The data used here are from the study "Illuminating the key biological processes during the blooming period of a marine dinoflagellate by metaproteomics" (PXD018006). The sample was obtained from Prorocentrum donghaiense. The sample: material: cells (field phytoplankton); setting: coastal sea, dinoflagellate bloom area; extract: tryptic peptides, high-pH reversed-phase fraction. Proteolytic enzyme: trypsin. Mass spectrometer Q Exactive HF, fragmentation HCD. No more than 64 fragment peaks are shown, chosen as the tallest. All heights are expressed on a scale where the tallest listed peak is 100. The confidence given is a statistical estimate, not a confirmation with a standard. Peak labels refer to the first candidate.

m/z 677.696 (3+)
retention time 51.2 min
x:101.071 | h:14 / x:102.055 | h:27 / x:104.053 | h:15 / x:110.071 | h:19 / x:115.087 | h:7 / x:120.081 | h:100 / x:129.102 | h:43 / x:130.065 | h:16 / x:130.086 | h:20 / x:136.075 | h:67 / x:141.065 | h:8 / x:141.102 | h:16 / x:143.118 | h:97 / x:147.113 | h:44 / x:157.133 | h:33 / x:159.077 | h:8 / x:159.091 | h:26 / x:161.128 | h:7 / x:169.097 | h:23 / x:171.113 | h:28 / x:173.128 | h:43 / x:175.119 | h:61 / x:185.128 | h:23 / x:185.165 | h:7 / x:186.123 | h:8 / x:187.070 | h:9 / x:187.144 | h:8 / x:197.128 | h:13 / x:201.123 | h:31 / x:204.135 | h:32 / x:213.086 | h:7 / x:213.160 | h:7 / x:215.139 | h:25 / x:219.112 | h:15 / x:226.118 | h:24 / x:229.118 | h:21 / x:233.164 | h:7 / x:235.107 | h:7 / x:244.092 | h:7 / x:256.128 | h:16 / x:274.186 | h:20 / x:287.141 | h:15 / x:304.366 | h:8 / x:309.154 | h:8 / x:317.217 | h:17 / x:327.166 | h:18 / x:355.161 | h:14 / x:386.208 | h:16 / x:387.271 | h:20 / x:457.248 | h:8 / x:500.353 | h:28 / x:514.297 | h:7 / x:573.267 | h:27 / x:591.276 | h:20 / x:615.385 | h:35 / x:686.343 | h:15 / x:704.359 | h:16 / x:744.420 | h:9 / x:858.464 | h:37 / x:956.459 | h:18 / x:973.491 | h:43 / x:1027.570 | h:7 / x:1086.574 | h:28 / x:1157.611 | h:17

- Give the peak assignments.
  - immonium E, 102.055
- immonium Y, 136.075
- a(2), 143.118
- b(2), 171.113
- y(1), 175.119
- internal-PAS, 256.128
- y(2), 274.186
- internal-PASA, 327.166
- y(3), 387.271
- y(4), 500.353
- internal-PASAYT, 591.276
- y(5), 615.385
- y(6), 744.420
- y(7), 858.464
- y(8)-NH3, 956.459
- y(8), 973.491
- y(9), 1086.574
- y(10), 1157.611

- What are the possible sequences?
  GIPASAYTIALDNEDLLVR
Confidence in the match: very high

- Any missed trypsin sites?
  No, none.

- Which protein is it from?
  Membrane insertase YidC/Oxa/ALB C-terminal domain-containing protein (PCOR1329_LOCUS58187, A0ABN9VHX0, Prorocentrum cordatum), residues 558 to 576.

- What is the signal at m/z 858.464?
  At m/z 858.464 the ion is y(7), which denotes the last 7 residues (NEDLLVR), charge 1+.